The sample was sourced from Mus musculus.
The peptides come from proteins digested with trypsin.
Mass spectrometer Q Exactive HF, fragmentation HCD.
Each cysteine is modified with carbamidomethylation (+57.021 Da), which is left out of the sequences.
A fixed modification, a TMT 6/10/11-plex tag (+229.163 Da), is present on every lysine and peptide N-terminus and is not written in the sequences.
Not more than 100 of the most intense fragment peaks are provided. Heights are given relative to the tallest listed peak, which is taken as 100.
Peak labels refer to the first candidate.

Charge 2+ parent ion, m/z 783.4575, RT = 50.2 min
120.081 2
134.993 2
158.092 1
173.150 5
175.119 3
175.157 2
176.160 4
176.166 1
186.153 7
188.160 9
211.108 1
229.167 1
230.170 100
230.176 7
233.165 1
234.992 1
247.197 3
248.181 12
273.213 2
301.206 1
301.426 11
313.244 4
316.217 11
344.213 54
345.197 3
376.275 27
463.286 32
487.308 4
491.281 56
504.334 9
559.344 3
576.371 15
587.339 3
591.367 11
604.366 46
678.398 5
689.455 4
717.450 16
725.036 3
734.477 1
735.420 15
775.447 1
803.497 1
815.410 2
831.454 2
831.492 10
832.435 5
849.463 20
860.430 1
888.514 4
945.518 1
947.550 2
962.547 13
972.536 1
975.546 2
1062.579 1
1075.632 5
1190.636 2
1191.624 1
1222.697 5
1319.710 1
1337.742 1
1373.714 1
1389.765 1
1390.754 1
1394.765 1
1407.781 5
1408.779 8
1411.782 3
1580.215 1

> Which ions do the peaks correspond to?
y1 (376.275) | y2 (504.334) | y3 (591.367) | y4 (678.398) | y5 (735.420) | y6 (849.463) | y7 (962.547) | y8 (1075.632) | y9 (1222.697) | b1 (344.213) | b2 (491.281) | b3 (604.366) | b4 (717.450) | b5 (831.492) | b6 (888.514) | b7 (975.546) | b8 (1062.579) | b9 (1190.636) | y2-NH3 (487.308) | y6-H2O (831.454) | y6-NH3 (832.435) | y7-NH3 (945.518) | b3-NH3 (587.339) | a1 (316.217) | a2 (463.286) | a3 (576.371) | a4 (689.455) | a5 (803.497) | a7 (947.550) | immonium F (120.081) | whole tag (230.170)

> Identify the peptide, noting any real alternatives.
NFLLNGSSQK (near certain, 99%)